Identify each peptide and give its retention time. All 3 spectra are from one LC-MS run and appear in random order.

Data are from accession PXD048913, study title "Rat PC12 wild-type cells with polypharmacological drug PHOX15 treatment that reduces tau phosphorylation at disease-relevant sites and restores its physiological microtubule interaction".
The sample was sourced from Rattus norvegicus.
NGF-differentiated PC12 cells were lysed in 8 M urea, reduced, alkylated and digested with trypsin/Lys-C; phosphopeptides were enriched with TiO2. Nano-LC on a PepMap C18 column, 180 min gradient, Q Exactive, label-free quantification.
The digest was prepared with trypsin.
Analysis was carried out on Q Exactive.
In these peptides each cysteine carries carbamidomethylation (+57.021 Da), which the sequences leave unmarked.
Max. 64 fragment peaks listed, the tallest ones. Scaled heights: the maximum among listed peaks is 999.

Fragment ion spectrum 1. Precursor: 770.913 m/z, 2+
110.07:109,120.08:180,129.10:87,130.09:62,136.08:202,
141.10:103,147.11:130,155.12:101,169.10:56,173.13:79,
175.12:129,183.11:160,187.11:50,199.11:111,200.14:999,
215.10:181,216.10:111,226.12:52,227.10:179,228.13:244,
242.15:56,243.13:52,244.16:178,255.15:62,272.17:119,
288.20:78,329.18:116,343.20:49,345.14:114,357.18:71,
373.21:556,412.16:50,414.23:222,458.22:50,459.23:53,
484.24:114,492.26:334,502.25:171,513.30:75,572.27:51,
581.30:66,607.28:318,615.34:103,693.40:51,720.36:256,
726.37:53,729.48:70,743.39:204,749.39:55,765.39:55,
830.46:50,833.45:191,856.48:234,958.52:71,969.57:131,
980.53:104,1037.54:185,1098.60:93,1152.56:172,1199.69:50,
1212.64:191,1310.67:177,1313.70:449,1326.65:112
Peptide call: NITNELLQIEPEK
P(correct): 0.99
Other contenders: nothing close
Marked peaks: {"147.11": "y1", "373.21": "y3", "502.25": "y4", "615.34": "y5", "743.39": "y6", "856.48": "y7", "969.57": "y8", "1098.60": "y9", "1212.64": "y10", "1313.70": "y11", "228.13": "b2", "329.18": "b3", "572.27": "b5", "129.10": "y1-H2O", "130.09": "y1-NH3", "484.24": "y4-H2O", "726.37": "y6-NH3", "200.14": "a2", "199.11": "internal EP-CO", "216.10": "internal TN", "227.10": "internal EP", "242.15": "internal LQ", "243.13": "internal EL", "345.14": "internal TNE", "357.18": "internal NEL", "458.22": "internal ITNE"}
tR = 103.3 min

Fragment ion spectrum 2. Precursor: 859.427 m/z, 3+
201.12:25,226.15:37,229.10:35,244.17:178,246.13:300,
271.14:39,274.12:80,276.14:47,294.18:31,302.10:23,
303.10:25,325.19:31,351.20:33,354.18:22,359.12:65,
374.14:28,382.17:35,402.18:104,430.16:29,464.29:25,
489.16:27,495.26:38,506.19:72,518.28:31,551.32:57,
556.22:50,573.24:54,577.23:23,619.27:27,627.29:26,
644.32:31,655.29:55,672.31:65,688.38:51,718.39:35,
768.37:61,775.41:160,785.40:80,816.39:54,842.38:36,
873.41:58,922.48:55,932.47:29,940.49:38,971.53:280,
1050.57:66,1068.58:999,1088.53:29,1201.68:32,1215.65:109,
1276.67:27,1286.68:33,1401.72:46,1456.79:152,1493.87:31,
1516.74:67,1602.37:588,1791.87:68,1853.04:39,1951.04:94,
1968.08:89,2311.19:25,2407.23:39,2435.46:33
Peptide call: CLQNGVLFQDDAFPPVSHSLGFK
P(correct): 0.99
Other contenders: nothing close
Marked peaks: {"294.18": "y2", "351.20": "y3", "464.29": "y4", "551.32": "y5", "688.38": "y6", "775.41": "y7", "971.53": "y9", "1068.58": "y10", "1215.65": "y11", "1286.68": "y12", "1401.72": "y13", "1516.74": "y14", "1791.87": "y16", "274.12": "b2", "402.18": "b3", "573.24": "b5", "672.31": "b6", "785.40": "b7", "932.47": "b8", "1050.57": "y10-H2O", "556.22": "b5-NH3", "655.29": "b6-NH3", "768.37": "b7-NH3", "246.13": "a2", "644.32": "a6", "201.12": "internal SL", "271.14": "internal NGV", "276.14": "internal FQ", "302.10": "internal DDA", "359.12": "internal QDD", "430.16": "internal QDDA", "506.19": "internal FQDD"}
tR = 113.6 min

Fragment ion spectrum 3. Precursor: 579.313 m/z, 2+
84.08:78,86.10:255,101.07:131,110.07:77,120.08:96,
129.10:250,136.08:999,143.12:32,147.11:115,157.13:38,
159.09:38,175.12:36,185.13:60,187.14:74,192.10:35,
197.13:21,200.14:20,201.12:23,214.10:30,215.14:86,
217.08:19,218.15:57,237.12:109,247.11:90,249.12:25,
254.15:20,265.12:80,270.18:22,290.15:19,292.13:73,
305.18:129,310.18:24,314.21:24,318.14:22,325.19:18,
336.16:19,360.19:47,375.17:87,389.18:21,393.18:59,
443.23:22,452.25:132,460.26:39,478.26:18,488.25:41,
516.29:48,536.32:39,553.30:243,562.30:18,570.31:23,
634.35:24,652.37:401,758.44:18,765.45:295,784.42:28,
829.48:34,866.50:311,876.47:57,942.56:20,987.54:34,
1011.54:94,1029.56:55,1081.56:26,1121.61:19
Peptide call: GAYTLVTFSAK
P(correct): 0.99
Other contenders: nothing close
Marked peaks: {"147.11": "y1", "218.15": "y2", "305.18": "y3", "452.25": "y4", "553.30": "y5", "652.37": "y6", "765.45": "y7", "866.50": "y8", "1029.56": "y9", "292.13": "b3", "393.18": "b4", "129.10": "y1-H2O", "200.14": "y2-H2O", "201.12": "y2-NH3", "634.35": "y6-H2O", "375.17": "b4-H2O", "488.25": "b5-H2O", "101.07": "a2", "570.31": "parent-H2O^2", "187.14": "internal TL-CO", "197.13": "internal TL-H2O", "215.14": "internal TL", "237.12": "internal YT-CO", "247.11": "internal YT-H2O", "249.12": "internal TF", "265.12": "internal YT", "314.21": "internal TLV", "318.14": "internal AYT-H2O", "336.16": "internal AYT", "84.08": "imm. K-NH3", "86.10": "imm. L/I", "120.08": "imm. F", "136.08": "imm. Y"}
tR = 93.2 min